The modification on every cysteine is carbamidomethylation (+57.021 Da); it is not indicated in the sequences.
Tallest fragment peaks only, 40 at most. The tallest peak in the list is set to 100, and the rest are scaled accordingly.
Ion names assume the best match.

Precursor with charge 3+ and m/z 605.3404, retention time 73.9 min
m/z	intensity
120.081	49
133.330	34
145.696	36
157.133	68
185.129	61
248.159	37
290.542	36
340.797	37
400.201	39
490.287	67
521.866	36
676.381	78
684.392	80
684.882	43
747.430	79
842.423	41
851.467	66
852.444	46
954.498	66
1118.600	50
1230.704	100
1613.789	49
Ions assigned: 248.159 (y2); 490.287 (y4); 676.381 (y6); 747.430 (y7); 1230.704 (y11); 684.392 (y12++); 185.129 (b2); 954.498 (b8); 157.133 (a2); 400.201 (int VYH)
Peptide matches:
  IAVYHLQELASVELTK - high
Modified residues: none
Elemental formula: C83H136N20O25
Error: +0.5 ppm
Bonds covered: 8 of 15
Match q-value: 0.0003
From protein: Zinc finger protein 512 (Zfp512, A0A8I6A0X6)
Taxon: Rattus norvegicus
Neutral mass: 1812.999 Da
Residues the ladder does not order: I1-A2, V3-Y4, L6-E8, S11-V12, E13-L14, T15-K16

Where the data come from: Species of origin: Rattus norvegicus. The protease here was trypsin. The fragmentation method was HCD, and the measurements were made on Orbitrap Exploris 480.